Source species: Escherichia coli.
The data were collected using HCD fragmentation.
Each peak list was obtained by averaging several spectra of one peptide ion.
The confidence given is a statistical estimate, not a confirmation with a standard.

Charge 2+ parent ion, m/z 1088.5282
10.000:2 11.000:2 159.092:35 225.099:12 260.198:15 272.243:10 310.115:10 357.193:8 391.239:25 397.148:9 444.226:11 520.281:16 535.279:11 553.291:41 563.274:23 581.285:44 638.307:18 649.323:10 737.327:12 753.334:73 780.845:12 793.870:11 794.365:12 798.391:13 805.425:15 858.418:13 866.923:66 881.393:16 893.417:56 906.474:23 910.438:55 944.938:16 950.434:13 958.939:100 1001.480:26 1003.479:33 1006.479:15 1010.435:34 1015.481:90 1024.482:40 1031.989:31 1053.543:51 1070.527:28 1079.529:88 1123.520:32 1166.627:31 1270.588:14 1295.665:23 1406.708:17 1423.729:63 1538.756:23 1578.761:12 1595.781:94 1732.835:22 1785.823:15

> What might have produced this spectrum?
LGWSHGDQEIFTREEMIK 99%

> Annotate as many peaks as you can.
159.092 [immonium W]; 225.099 [int(SH)]; 260.198 [y2]; 310.115 [int(HGD)]; 357.193 [b3]; 391.239 [y3]; 397.148 [int(SHGD)]; 444.226 [b4]; 520.281 [y4]; 553.291 [a5]; 563.274 [b5-H2O]; 581.285 [b5]; 638.307 [b6]; 649.323 [y5]; 753.334 [b7]; 798.391 [y13 2+]; 805.425 [y6]; 866.923 [y14 2+]; 881.393 [b8]; 893.417 [b15 2+]; 906.474 [y7]; 910.438 [y15 2+]; 958.939 [b16 2+]; 1003.479 [y16 2+]; 1006.479 [b17-H2O 2+]; 1010.435 [b9]; 1015.481 [b17 2+]; 1031.989 [y17 2+]; 1053.543 [y8]; 1079.529 [precursor-H2O 2+]; 1123.520 [b10]; 1166.627 [y9]; 1270.588 [b11]; 1295.665 [y10]; 1406.708 [y11-NH3]; 1423.729 [y11]; 1538.756 [y12]; 1578.761 [y13-NH3]; 1595.781 [y13]; 1732.835 [y14]; 1785.823 [b15]